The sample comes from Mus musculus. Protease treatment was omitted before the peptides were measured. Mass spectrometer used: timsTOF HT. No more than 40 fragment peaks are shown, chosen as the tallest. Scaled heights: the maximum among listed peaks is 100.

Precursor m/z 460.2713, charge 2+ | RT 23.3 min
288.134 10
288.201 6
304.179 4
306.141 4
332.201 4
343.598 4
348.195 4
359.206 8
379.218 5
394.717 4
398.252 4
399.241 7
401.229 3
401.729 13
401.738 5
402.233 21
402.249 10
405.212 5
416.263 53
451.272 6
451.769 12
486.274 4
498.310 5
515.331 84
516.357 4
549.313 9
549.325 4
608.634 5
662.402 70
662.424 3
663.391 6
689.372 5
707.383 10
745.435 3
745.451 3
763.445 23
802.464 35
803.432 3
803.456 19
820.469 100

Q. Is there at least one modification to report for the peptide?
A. No, there is none to report.

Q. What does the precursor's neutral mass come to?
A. It comes to 918.528 Da, via (m/z − 1.00728) × 2.

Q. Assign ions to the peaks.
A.
- 288.201: y2
- 416.263: y3
- 515.331: y4
- 662.402: y5
- 763.445: y6
- 820.469: y7
- 405.212: b4
- 394.717: b7++
- 398.252: y3-H2O
- 399.241: y3-NH3
- 498.310: y4-NH3
- 745.435: y6-H2O
- 802.464: y7-H2O
- 803.432: y7-NH3
- 401.729: y7-H2O++
- 486.274: b5-H2O
- 451.272: p-H2O++

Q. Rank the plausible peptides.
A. VGTFVQRL
Assignment confidence: 99%